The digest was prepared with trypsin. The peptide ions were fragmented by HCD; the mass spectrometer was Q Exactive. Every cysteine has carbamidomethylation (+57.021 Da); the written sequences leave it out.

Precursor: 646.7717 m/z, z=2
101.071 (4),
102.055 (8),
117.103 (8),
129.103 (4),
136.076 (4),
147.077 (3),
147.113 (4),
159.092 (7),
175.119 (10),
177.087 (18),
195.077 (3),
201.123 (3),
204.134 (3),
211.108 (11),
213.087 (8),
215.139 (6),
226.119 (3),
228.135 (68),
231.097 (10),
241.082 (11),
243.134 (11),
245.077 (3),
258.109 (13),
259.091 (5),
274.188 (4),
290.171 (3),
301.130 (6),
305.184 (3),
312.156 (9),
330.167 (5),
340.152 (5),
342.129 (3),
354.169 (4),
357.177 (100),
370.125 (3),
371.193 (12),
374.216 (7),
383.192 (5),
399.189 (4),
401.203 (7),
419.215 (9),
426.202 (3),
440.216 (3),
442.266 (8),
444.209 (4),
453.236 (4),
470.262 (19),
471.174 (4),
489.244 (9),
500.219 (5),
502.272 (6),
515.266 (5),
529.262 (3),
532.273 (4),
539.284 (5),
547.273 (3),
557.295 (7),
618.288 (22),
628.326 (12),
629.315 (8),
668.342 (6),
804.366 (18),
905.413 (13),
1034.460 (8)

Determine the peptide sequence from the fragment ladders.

Converting the precursor at m/z 646.7717 (2+) to neutral mass gives 1291.529 Da.

Series: y; read from: C-terminus; start: water plus a proton (19.018):
y1 175.119: +156.101 = R
y3 374.216: +199.097 = a mass that would fit A + Q
y4 489.244: +115.028 = D
y5 618.288: +129.044 = E
y6 804.366: +186.078 = W
y7 905.413: +101.047 = T
y8 1034.460: +129.047 = E
Final y -> MH+: 258.08 = maybe E + E

Reading, N- to C-terminus: [gap 258.08]ETWED[gap 199.097]R (unresolved stretches are given as masses).

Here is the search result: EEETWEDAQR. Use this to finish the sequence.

EE weighs 258.085, for the gap of 258.08.
AQ weighs 199.096, for the gap of 199.097.
Peptide mass: 1291.532 Da (calculated).

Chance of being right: 0.99
Fragment matches: {"101.071": "imm. Q", "102.055": "a_1", "159.092": "imm. W", "175.119": "y_1", "231.097": "a_2", "241.082": "b_2-H2O", "259.091": "b_2", "301.130": "y_5-NH3++", "370.125": "b_3-H2O", "374.216": "y_3", "444.209": "y_7-H2O++", "471.174": "b_4-H2O", "489.244": "y_4", "618.288": "y_5", "804.366": "y_6", "905.413": "y_7", "1034.460": "y_8"}